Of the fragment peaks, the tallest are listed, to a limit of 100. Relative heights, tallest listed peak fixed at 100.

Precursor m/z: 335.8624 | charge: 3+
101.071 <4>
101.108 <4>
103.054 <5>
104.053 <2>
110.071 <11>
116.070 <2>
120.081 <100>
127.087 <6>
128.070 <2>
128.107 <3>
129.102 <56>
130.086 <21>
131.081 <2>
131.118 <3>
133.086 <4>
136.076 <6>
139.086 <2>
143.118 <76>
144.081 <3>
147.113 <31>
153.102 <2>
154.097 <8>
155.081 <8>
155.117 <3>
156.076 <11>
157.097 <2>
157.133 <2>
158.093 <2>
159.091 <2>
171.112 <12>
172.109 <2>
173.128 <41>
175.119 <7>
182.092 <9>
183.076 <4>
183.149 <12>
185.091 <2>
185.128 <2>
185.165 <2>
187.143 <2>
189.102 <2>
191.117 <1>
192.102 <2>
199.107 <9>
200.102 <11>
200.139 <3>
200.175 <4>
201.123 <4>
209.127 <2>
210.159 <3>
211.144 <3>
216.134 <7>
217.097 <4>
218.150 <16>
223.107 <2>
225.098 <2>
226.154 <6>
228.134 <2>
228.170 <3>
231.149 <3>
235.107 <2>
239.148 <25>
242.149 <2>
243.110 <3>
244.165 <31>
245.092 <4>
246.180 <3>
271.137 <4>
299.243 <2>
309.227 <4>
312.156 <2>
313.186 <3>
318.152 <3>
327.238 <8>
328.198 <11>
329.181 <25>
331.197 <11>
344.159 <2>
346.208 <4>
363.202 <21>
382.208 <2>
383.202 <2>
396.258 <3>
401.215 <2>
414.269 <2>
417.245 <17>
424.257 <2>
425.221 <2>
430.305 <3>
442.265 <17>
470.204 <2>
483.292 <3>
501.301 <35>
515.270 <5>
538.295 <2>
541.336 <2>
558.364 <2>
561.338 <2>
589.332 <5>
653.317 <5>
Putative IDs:
  KVVDFAQAK (99%)
PTMs: none
Calculated monoisotopic mass: 1004.5655 Da
Mass error: -0.1 ppm
Explained intensity: 42%
Bonds covered: 7 of 8
Source protein: Rab family GTPase (DASC09_058000, A0AAV5QVB4)
Position in protein: 129-137
Observed mass: 1004.565 Da
Order not fixed by the main ion series: K1-V2
Peak labels:
101.071 immonium Q
101.108 a1
120.081 immonium F
129.102 y1-H2O
130.086 y1-NH3
147.113 y1
155.117 b3-H2O 2+
200.139 y2-H2O
200.175 a2
201.123 y2-NH3
209.127 y4 2+
210.159 b2-H2O
211.144 b2-NH3
218.150 y2
228.170 b2
271.137 internal AQA
299.243 a3
309.227 b3-H2O
327.238 b3
328.198 y3-H2O
329.181 y3-NH3
346.208 y3
414.269 a4
417.245 y4
424.257 b4-H2O
442.265 b4
561.338 a5
589.332 b5

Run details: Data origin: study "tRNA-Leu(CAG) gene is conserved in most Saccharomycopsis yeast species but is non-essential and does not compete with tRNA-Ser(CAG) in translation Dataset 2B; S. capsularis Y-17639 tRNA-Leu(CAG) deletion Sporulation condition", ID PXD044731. Origin (species): Saccharomycopsis capsularis. Sample conditions: strain: NRRL Y-17639; genotype: tRNA-Leu(CAG) deletion; material: cells; treatment: sporulation condition; medium: YM agar; time: 24 days at 25 °C. Protease for the digest: trypsin. Run on Q Exactive. The peak lists were processed by MaxQuant, which moves fragments of known charge to their 1+ m/z.